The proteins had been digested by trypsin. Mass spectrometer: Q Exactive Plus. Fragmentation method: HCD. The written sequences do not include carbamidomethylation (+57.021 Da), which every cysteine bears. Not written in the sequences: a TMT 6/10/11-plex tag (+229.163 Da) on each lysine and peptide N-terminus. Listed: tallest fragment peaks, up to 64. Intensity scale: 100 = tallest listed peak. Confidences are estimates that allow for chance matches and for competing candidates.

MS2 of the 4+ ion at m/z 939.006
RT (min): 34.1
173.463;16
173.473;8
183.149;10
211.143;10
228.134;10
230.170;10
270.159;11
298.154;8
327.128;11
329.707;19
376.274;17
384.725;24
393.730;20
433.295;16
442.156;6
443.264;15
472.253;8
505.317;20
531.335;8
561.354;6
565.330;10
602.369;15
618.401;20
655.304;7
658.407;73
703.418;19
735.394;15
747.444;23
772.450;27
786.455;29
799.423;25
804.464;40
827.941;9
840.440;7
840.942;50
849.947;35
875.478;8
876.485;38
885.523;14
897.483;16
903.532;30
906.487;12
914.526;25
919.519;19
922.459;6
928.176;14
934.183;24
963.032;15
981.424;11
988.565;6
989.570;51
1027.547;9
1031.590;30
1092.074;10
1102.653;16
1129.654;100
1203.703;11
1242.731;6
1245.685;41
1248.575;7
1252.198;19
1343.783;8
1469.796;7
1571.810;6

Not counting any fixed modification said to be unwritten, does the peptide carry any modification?
No, there is none to report.

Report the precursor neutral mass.
3751.995 Da, which is the difference m/z − 1.00728 multiplied by 4.

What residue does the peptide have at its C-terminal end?
Lysine [K].

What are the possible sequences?
SLTATTVQVDPNDPNNTIDLATLPIFNPQGK
Estimated confidence: 0.99

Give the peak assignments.
y1 +K at 376.274, y2 +G at 433.295, y3 +Q at 561.354, y4 +P at 658.407, y4²⁺ at 329.707, y5 +N at 772.450, y6 +F at 919.519, y8 +PI at 1129.654, y8²⁺ at 565.330, y9 +L at 1242.731, y10 +T at 1343.783, b3 +SLT at 531.335, b4 +A at 602.369, b5 +T at 703.418, b6 +T at 804.464, b7 +V at 903.532, b8 +Q at 1031.590, b10 +VD at 1245.685, b13 +PND at 1571.810, b6-H2O at 786.455, b7-H2O at 885.523, LP-CO internal at 183.149, LP internal at 211.143, VQ internal at 228.134, DPN internal at 327.128, DPND internal at 442.156, PIFN internal at 472.253, PNNTID internal at 655.304, whole tag at 230.170